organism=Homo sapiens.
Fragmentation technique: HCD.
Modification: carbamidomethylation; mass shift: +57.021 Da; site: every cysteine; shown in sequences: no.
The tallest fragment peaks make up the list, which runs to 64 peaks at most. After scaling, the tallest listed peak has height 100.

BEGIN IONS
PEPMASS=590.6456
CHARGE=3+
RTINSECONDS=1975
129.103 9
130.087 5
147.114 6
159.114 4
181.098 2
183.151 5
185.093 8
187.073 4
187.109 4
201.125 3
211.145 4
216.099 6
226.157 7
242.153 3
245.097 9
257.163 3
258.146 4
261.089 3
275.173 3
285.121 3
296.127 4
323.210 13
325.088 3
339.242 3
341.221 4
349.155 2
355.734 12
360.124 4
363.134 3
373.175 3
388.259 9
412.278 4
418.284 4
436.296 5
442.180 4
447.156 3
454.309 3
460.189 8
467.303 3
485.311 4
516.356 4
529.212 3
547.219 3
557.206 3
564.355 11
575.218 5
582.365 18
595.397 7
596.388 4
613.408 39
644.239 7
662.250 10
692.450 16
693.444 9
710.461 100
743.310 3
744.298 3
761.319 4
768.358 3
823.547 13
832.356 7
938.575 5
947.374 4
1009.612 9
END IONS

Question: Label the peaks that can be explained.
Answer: 147.11 y1; 275.17 y2; 388.26 y3; 516.36 y4; 613.41 y5; 710.46 y6; 355.73 y6++; 823.55 y7; 412.28 y7++; 938.58 y8; 1009.61 y9; 360.12 b3; 447.16 b4; 575.22 b5; 662.25 b6; 761.32 b7; 832.36 b8; 129.10 y1-H2O; 130.09 y1-NH3; 257.16 y2-H2O; 258.15 y2-NH3; 296.13 b3-CH4SO; 557.21 b5-H2O; 644.24 b6-H2O; 743.31 b7-H2O; 744.30 b7-NH3; 768.36 b8-CH4SO; 185.09 a2; 547.22 a5; 159.11 SV-CO internal; 183.15 LP-CO internal; 187.07 AD internal; 187.11 SV internal; 211.15 LP internal; 216.10 SQ internal; 226.16 PK internal; 242.15 LQ internal; 245.10 PM(ox) internal; 323.21 PPK internal; 339.24 PKL internal; 363.13 M(ox)SQ internal; 373.18 SVAD internal; 436.30 LPPK internal; 460.19 PM(ox)SQ internal; 467.30 PKLQ internal; 564.36 PPKLQ internal

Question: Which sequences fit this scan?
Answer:
1) DPM(ox)SQSVADLPPKLQK (confidence 0.98)

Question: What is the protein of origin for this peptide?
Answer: G protein-activated inward rectifier potassium channel 1 (KCNJ3, P48549), residues 461 to 476.